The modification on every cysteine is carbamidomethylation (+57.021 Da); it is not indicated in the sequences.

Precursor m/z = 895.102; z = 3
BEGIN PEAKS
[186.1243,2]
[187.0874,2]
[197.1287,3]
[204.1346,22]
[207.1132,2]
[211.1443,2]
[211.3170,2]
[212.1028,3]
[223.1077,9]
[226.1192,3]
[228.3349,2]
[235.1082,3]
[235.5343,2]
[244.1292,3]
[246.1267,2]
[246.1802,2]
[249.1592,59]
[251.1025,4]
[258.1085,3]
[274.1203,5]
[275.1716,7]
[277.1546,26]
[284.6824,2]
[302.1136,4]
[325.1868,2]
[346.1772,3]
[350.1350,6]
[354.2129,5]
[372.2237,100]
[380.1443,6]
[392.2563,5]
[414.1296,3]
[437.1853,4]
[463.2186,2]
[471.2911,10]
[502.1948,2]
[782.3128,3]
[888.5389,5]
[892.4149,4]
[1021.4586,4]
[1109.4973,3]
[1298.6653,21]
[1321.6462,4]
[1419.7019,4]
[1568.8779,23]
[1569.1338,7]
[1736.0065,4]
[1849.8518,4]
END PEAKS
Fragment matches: 186.12 y2-H2O | 197.13 int. VP | 204.13 y2 | 207.11 int. YA-CO | 212.10 int. PN | 226.12 int. PAG | 235.11 int. YA | 249.16 a2 | 274.12 int. DW-CO | 275.17 y3 | 277.15 b2 | 302.11 int. DW | 325.19 int. VPAG | 350.14 int. YAD | 354.21 y4-H2O | 372.22 y4 | 463.22 b4 | 471.29 y5 | 502.19 int. ADWE
Suggested sequence: LYADWEDPNSELHDVESIVVPAGK (confidence 0.90)
Elemental formula: C120H179N29O41
Calculated mass: 2682.2813 Da
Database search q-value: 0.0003
Neutral mass: 2682.284 Da

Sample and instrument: Source species: Schistosoma mansoni. Recorded for this sample: material: esophageal fragment; time: adult, 45 days after mouse infection. Proteolytic enzyme: trypsin.